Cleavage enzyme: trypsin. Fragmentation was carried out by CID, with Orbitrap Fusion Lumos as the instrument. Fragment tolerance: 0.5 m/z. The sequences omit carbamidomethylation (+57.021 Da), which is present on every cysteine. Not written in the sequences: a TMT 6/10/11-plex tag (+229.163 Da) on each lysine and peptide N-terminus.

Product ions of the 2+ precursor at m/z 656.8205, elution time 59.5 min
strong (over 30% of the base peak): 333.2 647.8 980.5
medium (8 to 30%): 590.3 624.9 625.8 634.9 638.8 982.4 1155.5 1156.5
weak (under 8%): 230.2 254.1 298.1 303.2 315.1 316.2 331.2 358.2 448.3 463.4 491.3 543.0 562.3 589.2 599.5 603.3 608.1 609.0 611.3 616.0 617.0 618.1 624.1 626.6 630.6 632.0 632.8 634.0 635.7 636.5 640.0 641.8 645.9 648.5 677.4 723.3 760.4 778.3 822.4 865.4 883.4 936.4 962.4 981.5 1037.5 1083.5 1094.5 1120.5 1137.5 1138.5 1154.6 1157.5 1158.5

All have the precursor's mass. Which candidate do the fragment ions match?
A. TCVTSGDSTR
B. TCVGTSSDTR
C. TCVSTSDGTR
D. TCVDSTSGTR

Chosen: C (TCVSTSDGTR). Matched b and y ions by option: 9 for A, 10 for B, 15 for C and 11 for D.

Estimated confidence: high
Matched peaks: 980.5 b7+, 333.2 y3+, 647.8 p-H2O++, 590.3 b3+, 982.4 y9+, 1138.5 b9+, 723.3 y7+, 677.4 b4+, 778.3 b5+, 981.5 b7+ isotope, 1037.5 b8+, 491.3 b2+, 331.2 b1+, 865.4 b6+, 962.4 b7-H2O+, 822.4 y8+, 562.3 a3+